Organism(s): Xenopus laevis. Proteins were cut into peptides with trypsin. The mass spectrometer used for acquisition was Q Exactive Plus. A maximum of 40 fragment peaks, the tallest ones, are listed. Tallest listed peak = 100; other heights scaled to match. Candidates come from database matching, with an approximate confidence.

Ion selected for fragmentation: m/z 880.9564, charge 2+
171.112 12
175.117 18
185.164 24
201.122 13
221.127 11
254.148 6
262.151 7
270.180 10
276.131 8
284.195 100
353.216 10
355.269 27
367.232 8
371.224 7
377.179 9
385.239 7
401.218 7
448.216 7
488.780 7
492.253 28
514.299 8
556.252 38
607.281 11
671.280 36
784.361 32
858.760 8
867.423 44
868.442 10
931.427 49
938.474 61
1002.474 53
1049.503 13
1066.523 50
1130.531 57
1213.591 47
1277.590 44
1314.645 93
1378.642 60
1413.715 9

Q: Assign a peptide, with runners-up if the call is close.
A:
* LGLVTFQAFIDFM[Oxidation]SR (99%)

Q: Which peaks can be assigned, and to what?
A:
m/z 171.112: b(2)
m/z 175.117: y(1)
m/z 201.122: internal VT
m/z 262.151: y(2)
m/z 270.180: internal GLV
m/z 276.131: internal FQ
m/z 284.195: b(3)
m/z 377.179: internal TFQ
m/z 448.216: internal TFQA
m/z 492.253: y(4)-CH4SO
m/z 556.252: y(4)
m/z 607.281: y(5)-CH4SO
m/z 671.280: y(5)
m/z 784.361: y(6)
m/z 931.427: y(7)
m/z 938.474: y(8)-CH4SO
m/z 1002.474: y(8)
m/z 1066.523: y(9)-CH4SO
m/z 1130.531: y(9)
m/z 1213.591: y(10)-CH4SO
m/z 1277.590: y(10)
m/z 1314.645: y(11)-CH4SO
m/z 1378.642: y(11)
m/z 1413.715: y(12)-CH4SO

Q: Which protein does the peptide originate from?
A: Uncharacterized protein LOC431885 isoform X1 (actn1.S, A0A8J0TMH9), residues 824 to 838; number of other genes with the same peptide: 3.

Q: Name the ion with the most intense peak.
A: m/z 284.195 is due to b(3), that is, the first 3 residues (LGL), charge 1+.

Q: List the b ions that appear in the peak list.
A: b2 and b3.

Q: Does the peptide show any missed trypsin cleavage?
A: No, none.